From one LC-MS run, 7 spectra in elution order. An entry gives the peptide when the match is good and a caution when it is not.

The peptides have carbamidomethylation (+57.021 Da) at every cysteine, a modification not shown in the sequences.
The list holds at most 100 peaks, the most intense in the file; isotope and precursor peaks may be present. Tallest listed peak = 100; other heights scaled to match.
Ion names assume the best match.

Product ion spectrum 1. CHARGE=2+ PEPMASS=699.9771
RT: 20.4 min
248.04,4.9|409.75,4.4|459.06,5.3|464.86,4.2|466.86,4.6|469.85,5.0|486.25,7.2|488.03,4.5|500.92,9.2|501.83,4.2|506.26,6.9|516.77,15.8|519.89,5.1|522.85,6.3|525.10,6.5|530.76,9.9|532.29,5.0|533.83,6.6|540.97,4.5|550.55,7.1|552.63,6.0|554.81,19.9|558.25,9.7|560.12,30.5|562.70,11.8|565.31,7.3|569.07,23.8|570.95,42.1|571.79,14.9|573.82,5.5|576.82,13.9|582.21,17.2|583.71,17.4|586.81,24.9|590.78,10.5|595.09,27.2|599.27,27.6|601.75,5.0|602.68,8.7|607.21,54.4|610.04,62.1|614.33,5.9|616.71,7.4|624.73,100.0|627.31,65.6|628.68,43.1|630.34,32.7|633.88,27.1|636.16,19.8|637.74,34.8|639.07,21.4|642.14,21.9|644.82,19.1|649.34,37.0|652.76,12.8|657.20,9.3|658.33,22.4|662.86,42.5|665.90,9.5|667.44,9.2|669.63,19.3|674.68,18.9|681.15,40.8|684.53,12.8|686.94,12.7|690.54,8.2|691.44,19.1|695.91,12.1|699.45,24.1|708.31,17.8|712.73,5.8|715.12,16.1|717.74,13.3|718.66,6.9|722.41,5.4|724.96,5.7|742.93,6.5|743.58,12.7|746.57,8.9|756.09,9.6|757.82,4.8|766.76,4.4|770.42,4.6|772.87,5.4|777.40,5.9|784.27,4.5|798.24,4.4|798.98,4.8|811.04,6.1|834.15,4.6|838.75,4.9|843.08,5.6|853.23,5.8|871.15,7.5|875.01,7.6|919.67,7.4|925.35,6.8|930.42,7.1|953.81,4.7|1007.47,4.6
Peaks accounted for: -
Top candidate: no reliable match

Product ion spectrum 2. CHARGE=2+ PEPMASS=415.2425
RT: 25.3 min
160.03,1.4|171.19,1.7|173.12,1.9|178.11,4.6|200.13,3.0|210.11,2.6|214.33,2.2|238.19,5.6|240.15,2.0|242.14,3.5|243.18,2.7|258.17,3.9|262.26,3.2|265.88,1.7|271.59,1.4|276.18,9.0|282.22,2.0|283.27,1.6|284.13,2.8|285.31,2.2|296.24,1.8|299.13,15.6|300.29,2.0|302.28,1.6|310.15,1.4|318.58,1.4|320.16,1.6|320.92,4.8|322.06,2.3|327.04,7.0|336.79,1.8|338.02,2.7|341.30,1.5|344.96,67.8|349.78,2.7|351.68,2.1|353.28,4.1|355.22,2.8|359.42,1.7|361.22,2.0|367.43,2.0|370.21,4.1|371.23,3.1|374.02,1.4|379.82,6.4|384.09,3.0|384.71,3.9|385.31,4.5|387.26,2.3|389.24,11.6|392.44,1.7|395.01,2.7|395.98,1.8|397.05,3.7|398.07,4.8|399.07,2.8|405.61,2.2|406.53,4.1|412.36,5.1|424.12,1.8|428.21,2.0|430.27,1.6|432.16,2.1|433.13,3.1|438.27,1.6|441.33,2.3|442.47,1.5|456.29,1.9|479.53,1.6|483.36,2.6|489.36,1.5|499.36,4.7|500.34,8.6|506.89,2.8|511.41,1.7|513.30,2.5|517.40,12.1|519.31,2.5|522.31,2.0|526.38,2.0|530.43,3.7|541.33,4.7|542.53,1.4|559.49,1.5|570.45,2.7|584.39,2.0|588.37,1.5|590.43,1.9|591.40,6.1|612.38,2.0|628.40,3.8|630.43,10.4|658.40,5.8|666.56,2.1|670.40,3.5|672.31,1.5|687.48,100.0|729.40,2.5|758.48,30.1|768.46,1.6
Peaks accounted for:
200.13 b_3
258.17 y_2-18
276.18 y_2
389.24 y_3
441.33 b_5
499.36 y_4-18
500.34 y_4-17
517.40 y_4
612.38 y_5-18
630.43 y_5
670.40 y_6-17
687.48 y_6
758.48 y_7
Top candidate: AAGLQIEK
Confidence: 95%
Competing matches: none in contention

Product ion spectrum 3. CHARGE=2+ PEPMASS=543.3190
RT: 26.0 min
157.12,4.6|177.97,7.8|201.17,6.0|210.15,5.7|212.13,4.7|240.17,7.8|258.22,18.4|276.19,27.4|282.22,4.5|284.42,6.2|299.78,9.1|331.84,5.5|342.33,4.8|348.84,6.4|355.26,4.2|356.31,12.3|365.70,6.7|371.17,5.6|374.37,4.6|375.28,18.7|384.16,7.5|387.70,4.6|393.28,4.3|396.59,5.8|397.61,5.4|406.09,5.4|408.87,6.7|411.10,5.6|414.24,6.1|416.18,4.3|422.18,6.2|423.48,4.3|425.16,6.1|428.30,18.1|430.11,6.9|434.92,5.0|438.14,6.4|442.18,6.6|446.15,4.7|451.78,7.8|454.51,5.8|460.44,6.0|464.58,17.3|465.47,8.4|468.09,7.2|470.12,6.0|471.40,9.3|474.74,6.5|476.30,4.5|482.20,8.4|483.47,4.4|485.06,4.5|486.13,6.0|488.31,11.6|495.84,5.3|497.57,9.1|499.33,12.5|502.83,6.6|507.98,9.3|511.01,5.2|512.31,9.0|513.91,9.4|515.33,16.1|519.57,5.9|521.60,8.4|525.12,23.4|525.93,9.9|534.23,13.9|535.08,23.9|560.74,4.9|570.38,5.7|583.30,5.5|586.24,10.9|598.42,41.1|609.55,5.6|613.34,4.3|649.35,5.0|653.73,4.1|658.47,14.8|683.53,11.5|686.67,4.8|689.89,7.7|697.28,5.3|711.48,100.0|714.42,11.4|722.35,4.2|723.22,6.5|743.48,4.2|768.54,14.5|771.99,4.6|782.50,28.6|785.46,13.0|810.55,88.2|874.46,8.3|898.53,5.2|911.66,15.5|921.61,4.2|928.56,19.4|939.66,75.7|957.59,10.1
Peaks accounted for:
258.22 y_2-18
276.19 y_2
299.78 b_6^2+
356.31 b_7^2+
375.28 y_3
428.30 b_4
471.40 y_4-17 or a_5
482.20 b_5-17
488.31 y_4
499.33 b_5
534.23 precursor-18^2+
598.42 b_6
658.47 y_6
711.48 b_7
782.50 a_8
810.55 b_8
921.61 b_9-18
939.66 b_9
Top candidate: RGVDAVLVEK
Confidence: 98%
Competing matches: none in contention

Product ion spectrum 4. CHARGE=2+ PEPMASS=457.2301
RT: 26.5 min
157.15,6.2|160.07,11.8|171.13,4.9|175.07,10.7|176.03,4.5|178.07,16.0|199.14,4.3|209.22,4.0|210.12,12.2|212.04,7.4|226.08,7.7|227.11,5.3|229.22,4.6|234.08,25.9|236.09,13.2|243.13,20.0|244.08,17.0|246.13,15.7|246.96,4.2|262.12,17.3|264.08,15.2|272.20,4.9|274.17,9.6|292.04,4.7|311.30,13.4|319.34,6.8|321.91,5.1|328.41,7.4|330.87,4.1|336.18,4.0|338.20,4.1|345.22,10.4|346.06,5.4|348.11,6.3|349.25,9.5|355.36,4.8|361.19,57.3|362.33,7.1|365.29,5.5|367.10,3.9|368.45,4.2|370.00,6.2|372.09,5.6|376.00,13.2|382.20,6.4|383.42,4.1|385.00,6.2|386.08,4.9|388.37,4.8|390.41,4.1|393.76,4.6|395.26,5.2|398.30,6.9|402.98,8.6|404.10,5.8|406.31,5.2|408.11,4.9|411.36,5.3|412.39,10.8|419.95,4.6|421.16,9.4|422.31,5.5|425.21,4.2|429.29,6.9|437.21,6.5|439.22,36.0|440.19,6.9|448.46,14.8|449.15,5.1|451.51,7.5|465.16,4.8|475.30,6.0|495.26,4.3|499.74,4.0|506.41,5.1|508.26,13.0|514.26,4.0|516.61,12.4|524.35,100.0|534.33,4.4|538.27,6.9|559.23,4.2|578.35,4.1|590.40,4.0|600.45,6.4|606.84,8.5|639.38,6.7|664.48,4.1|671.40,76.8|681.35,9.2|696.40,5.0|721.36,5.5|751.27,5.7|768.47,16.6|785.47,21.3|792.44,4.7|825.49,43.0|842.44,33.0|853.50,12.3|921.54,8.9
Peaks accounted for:
157.15 y_1-18
175.07 y_1
226.08 b_3-17
243.13 b_3
274.17 y_2
361.19 y_3
362.33 y_3 iso1
448.46 precursor-18^2+
524.35 y_4
671.40 y_5
721.36 b_7-18
785.47 y_6
842.44 y_7
Top candidate: AGNFYSVR
Confidence: 98%
Competing matches: none in contention

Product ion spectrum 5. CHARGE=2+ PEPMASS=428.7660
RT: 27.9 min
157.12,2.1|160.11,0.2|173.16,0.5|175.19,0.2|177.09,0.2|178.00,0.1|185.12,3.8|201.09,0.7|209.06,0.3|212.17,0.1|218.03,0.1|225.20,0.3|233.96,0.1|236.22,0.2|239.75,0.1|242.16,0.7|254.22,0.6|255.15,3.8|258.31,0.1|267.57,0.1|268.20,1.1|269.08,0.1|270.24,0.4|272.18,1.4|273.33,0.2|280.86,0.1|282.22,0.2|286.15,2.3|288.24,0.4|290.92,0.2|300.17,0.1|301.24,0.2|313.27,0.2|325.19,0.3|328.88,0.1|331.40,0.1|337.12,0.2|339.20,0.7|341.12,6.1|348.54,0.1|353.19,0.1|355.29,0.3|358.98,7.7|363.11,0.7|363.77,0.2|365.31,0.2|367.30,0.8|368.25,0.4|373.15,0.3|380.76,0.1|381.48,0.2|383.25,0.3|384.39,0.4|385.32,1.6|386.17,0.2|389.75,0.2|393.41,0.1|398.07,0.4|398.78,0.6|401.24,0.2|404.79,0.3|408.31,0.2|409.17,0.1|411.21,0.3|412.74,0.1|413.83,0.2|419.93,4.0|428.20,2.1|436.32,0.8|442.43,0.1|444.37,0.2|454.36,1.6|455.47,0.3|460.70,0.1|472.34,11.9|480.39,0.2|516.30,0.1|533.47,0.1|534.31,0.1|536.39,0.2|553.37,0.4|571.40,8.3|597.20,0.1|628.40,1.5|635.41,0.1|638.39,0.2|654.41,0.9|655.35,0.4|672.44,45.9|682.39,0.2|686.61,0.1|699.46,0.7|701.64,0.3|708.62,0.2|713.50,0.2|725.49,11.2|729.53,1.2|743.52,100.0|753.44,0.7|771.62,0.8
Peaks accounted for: -
Top candidate: no peptide assigned

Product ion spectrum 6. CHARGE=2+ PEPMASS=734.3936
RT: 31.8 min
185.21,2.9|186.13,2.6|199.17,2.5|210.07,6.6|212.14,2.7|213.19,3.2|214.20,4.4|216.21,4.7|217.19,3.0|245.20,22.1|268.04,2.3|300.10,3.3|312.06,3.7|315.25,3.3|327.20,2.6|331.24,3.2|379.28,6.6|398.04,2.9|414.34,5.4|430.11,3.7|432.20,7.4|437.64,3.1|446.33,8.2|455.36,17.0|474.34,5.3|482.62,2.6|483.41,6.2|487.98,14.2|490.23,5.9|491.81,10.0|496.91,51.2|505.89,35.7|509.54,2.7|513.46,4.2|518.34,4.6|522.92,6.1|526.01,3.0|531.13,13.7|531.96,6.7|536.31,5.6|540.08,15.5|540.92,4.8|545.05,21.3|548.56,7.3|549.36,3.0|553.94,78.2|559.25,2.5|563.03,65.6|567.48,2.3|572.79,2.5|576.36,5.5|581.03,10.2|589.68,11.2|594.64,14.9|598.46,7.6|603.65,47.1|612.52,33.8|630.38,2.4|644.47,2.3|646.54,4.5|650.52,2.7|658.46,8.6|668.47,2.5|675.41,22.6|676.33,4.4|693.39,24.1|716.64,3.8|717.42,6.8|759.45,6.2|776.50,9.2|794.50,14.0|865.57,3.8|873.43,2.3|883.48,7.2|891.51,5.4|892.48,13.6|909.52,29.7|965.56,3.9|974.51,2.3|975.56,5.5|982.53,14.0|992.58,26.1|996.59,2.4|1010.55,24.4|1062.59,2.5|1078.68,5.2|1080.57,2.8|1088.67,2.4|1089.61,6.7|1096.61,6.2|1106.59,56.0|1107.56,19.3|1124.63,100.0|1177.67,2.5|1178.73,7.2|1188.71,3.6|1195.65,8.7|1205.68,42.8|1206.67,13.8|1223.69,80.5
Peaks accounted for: -
Top candidate: unidentified

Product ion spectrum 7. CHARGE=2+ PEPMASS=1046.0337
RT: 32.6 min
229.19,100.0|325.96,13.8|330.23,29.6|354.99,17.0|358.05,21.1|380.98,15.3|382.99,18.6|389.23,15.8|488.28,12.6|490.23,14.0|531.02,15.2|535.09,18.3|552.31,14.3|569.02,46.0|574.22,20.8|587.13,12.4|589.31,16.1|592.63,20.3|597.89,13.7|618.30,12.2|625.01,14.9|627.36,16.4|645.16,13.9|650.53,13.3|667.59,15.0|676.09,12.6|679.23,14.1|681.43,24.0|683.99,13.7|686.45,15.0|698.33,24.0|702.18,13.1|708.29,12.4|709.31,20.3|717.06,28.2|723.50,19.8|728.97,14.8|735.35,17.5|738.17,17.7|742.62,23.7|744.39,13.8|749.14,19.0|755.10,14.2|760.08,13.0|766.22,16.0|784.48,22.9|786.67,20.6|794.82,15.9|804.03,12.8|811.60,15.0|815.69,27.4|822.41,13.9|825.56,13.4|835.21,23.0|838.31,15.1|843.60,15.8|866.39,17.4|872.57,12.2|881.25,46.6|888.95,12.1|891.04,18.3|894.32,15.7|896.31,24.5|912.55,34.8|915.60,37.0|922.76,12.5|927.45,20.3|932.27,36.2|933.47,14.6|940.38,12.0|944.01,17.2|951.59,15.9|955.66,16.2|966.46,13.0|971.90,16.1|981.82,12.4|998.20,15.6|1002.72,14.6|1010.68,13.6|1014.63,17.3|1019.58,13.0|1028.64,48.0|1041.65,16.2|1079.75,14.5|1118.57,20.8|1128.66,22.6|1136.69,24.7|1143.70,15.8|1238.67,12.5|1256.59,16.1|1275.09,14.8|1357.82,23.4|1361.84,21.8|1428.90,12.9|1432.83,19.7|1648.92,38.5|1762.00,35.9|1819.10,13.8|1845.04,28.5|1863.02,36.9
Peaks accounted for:
229.19 y_2
330.23 y_3
488.28 b_5-18
569.02 b_11^2+
735.35 b_7
822.41 b_8
932.27 b_18^2+
951.59 b_9
955.66 y_9
1079.75 b_10
1118.57 b_11-18
1136.69 b_11
1361.84 b_13
1432.83 b_14
1648.92 b_16
1762.00 b_17
1845.04 b_18-18
1863.02 b_18
Top candidate: VSFTATQSEKGPQASEITPI
Confidence: 90%
Competing matches: none in contention

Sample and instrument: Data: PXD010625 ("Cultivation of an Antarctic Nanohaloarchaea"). Conditions of this sample: run type: fraction series; organism: Candidatus Nanohaloarchaeum antarcticus with Halorubrum lacusprofundi (enrichment co-culture); material: cells (whole cell protein extract); extract: SDS-PAGE gel slice, in-gel trypsin digest; fraction: gel slice above 315 kDa. Proteins were subjected to digestion with trypsin. Note that the instrument was Orbitrap Fusion Lumos. Fragments were measured at unit resolution, so match them within 0.5 m/z.